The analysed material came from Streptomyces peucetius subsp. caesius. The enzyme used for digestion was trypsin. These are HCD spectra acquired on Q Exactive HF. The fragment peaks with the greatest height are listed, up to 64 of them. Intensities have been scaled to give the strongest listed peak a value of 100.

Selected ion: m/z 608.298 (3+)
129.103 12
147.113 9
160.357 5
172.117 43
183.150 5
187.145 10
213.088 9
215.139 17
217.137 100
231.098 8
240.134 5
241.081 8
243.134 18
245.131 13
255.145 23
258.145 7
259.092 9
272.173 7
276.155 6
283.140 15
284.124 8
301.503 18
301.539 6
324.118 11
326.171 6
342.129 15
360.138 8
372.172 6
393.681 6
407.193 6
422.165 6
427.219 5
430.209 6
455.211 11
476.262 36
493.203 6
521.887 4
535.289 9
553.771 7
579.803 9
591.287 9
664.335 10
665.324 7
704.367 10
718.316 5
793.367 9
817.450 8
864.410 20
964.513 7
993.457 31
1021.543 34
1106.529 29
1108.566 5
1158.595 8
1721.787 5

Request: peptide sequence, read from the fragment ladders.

The neutral mass calculated from the precursor m/z 608.298 and charge 3+ is 1821.872 Da.

y ladder, starting at 19.018 for water plus a proton, read from the C-terminus:
y1 147.113: +128.095 = K
y2 276.155: +129.042 = E
y3 407.193: +131.038 = M
y4 535.289: +128.096 = K
y5 664.335: +129.046 = E
y6 793.367: +129.032 = E
y7 864.410: +71.043 = A
y8 993.457: +129.047 = E
y9 1106.529: +113.072 = L/I
Final y -> MH+: 716.35 = an unassigned stretch

These singly charged ions give only part of the sequence: [716.35]LEAEEKMEK. Any L could be I.

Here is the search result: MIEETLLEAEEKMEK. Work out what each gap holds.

716.35 Da is MIEETL, whose residues add up to 716.341.
Its calculated mass is 1821.874 Da, and the precursor gives 1821.872.

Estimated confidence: 99%
Peaks accounted for: y1-H2O 129.103 | y1 147.113 | a2 217.137 | b2 245.131 | y2-H2O 258.145 | y2 276.155 | internal EET-H2O 342.129 | internal EET 360.138 | internal IEE 372.172 | y3 407.193 | y4 535.289 | y9++ 553.771 | y5 664.335 | y6 793.367 | y7 864.410 | y8 993.457 | y9 1106.529